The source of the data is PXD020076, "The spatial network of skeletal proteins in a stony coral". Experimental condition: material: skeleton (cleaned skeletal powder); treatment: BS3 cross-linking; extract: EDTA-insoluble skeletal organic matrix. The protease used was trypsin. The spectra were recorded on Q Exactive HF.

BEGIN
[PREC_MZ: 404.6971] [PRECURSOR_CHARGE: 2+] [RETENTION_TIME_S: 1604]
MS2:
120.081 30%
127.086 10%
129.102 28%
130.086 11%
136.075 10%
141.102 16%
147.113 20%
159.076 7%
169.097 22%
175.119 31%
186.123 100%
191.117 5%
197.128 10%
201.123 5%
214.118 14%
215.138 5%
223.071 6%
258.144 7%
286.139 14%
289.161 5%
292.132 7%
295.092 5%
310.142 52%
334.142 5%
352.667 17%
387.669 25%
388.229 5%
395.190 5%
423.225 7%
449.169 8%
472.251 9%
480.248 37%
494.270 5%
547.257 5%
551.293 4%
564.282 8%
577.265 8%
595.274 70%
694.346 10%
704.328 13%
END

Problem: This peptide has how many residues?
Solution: Length: 7 residues.

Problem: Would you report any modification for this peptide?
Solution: Yes, as follows: dioxidation on M6.

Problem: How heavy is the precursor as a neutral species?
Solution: 807.380 Da, i.e. (m/z − 1.00728) × 2.

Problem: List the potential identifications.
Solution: NVDGLM(+31.99)K (strong, 90%)

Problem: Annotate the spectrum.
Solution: 129.102: y1-18, 130.086: y1-17, 147.113: y1, 186.123: a2, 214.118: b2, 286.139: internal-DGL, 292.132: y2-18, 310.142: y2, 334.142: internal-GLM(+31.99), 423.225: y3, 449.169: internal-DGLM(+31.99), 480.248: y4, 577.265: y5-18, 595.274: y5, 694.346: y6